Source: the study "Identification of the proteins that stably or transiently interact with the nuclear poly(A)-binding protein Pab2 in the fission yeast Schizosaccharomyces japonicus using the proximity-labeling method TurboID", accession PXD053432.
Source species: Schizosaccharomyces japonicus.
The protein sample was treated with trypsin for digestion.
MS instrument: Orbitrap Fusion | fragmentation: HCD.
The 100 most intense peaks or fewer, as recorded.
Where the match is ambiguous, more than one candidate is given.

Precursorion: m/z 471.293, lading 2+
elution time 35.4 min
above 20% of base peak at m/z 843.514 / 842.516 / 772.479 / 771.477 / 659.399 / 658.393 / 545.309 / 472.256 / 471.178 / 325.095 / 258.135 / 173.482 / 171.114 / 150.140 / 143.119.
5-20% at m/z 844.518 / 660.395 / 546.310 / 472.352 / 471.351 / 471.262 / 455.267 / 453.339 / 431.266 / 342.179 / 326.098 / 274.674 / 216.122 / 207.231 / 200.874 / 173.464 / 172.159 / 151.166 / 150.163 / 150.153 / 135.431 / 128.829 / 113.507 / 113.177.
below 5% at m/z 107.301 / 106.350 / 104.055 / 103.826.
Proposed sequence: VAILNNLGK
Confidence in the match: secure
Not ruled out: n/a
Modifications: none
Formula: C42H76N12O12
Calculated monoisotopic mass: 940.5706 Da
Bonds covered: 5 of 8
Precursor neutral mass: 940.571 Da
Residues the ladder does not order: N6-K9
Identified fragments: 143.119 is a2; 171.114 is b2; 342.179 is LNN internal; 431.266 is y4; 455.267 is ILNN internal; 545.309 is y5; 546.310 is y5 13C; 658.393 is y6; 659.399 is y6 13C; 771.477 is y7; 772.479 is y7 13C; 842.516 is y8; 843.514 is y8 13C; 844.518 is y8 13C2